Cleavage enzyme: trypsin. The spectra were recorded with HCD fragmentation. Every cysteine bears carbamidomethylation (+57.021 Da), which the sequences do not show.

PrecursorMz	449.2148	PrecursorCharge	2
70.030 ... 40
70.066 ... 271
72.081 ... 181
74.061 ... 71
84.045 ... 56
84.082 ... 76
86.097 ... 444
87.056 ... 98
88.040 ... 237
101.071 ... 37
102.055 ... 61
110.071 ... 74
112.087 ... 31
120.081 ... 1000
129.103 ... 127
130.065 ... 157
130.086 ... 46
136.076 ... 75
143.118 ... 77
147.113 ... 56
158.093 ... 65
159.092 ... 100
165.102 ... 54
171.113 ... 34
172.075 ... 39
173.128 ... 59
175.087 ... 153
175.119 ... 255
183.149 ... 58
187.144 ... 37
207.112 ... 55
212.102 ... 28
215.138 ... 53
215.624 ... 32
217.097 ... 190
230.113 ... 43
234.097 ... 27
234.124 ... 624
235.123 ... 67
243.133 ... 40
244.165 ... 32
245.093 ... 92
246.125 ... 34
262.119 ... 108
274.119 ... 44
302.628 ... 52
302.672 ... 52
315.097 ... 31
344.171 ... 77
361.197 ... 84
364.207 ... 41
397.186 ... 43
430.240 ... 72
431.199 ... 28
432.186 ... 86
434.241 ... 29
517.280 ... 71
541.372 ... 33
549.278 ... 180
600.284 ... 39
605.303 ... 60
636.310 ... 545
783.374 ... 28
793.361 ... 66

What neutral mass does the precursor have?
896.415 Da, calculated as (m/z − 1.00728) × 2.

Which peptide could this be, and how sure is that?
NFSTSWR
Probability: 99%

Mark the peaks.
mz,ion
175.119,y1
361.197,y2
549.278,y4
636.310,y5
783.374,y6
262.119,b2
158.093,y1-NH3
344.171,y2-NH3
245.093,b2-NH3
432.186,b4-H2O
87.056,a1
234.124,a2
246.125,int. SW-CO
274.119,int. SW
74.061,imm T
112.087,imm R-NH3
120.081,imm F
159.092,imm W

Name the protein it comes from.
Spectrin beta chain (EmuJ_000849000, A0A068YF82), residues 183 to 189.

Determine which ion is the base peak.
m/z 120.081 is due to imm F, that is, the immonium ion of phenylalanine.